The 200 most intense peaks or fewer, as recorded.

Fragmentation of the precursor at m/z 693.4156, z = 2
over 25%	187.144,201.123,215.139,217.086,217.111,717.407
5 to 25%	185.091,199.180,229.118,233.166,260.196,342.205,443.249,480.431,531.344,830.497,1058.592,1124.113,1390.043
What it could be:
  TLLDILADGTILK, secure
Elemental formula: C63H112N14O20
Theoretical neutral mass: 1384.8177 Da
Source protein: Exonuclease 3'-5' domain-containing protein 2 (EXD2, Q9NVH0)
Protein's organism: Homo sapiens
Measured neutral mass: 1384.817 Da
Peak labels: 187.144 [a2], 201.123 [int LD-CO], 215.139 [b2], 229.118 [int LD], 260.196 [y2], 443.249 [b4], 531.344 [y5], 717.407 [y7], 830.497 [y8], 1058.592 [y10]

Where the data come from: Source species: Homo sapiens. The sample: material: cells; extract: streptavidin pull-down of biotinylated proteins. The protease here was trypsin. Spectrometer: Q Exactive HF. Multiply charged fragments may be listed at their singly charged m/z, since the data were charge-deconvoluted.